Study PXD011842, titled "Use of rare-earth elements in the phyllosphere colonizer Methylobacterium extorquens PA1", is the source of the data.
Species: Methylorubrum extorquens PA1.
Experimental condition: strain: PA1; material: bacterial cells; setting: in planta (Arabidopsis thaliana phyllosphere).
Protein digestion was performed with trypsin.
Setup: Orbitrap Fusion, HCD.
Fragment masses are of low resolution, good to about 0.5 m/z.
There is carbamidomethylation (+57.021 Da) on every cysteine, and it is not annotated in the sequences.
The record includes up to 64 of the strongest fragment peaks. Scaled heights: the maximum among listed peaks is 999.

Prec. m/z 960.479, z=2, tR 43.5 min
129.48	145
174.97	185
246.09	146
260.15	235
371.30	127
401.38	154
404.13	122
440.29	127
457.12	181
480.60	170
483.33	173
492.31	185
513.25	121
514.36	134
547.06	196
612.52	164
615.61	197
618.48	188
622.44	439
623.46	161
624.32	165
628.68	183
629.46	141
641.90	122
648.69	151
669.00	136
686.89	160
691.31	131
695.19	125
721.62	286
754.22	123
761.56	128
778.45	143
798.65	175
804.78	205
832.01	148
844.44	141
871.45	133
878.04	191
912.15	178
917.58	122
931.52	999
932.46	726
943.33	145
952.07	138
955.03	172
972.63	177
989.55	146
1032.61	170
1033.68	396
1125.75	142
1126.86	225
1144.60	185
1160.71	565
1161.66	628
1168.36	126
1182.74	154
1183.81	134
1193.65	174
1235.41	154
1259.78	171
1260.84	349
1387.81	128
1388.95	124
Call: MQGSEQVQTPIVSSTTAR
P(correct): 0.99
Modifications: none; Bonds covered: 11 of 17; Observed mass: 1918.943 Da
Identified fragments:
931.52	y9
932.46	y9 M+1
1160.71	y11
622.44	y6
721.62	y7
260.15	b2
174.97	y1
1259.78	y12
1032.61	y10
623.46	y6 M+1
1182.74	b11-NH3
246.09	y2
989.55	b9
1183.81	b11-NH3 M+1
871.45	b8-NH3
1387.81	y13
1388.95	y13 M+1
404.13	b4